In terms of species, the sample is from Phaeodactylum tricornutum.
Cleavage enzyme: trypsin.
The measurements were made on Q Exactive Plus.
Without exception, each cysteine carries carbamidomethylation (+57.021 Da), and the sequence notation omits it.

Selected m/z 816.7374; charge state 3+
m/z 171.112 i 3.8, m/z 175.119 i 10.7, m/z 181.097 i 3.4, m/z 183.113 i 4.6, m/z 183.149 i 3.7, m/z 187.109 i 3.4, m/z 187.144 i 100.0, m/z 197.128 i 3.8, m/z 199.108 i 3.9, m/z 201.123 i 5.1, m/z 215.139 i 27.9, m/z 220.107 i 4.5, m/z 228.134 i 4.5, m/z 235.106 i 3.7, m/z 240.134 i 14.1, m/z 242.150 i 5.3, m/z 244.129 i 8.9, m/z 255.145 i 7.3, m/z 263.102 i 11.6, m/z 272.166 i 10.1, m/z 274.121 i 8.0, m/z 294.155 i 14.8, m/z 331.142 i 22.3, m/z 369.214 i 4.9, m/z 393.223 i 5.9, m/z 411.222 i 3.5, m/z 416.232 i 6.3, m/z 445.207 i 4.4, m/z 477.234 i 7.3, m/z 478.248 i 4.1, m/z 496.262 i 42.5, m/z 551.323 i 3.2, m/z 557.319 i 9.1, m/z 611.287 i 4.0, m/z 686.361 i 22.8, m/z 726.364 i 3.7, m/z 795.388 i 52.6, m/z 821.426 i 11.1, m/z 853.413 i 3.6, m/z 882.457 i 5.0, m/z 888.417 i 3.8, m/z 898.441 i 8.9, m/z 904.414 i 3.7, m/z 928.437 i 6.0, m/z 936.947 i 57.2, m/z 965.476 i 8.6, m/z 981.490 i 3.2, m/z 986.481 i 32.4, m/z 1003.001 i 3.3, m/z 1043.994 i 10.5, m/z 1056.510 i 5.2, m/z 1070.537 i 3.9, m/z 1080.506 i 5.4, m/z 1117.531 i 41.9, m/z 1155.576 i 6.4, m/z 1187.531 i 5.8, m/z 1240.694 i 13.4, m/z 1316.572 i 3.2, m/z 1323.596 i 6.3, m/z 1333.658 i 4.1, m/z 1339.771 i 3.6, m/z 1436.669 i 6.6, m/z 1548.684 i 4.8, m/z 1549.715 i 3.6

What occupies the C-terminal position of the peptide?
Residue: arginine (R).

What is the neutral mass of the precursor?
2447.190 Da, which is the difference m/z − 1.00728 multiplied by 3.

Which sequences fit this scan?
TIFDVPADYRDVGTPDEWVPR, strong

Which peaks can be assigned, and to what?
175.119: y1 +R
557.319: y4 +WVP
686.361: y5 +E
898.441: y7 +PD
1056.510: y9 +GT
1155.576: y10 +V
795.388: y13++ +YRD
888.417: y15++ +AD
936.947: y16++ +P
986.481: y17++ +V
1043.994: y18++ +D
1117.531: y19++ +F
215.139: b2 +TI
477.234: b4 +FD
255.145: y2-NH3
928.437: y16-NH3++
197.128: b2-H2O
1080.506: b19-NH3++
187.144: a2
171.112: TP-CO internal
181.097: TP-H2O internal
199.108: TP internal
235.106: FD-CO internal
263.102: FD internal

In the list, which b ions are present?
b2 and b4.

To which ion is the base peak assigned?
Peak m/z 187.144 -> a2: the first 2 residues (TI), charge 1+, minus CO.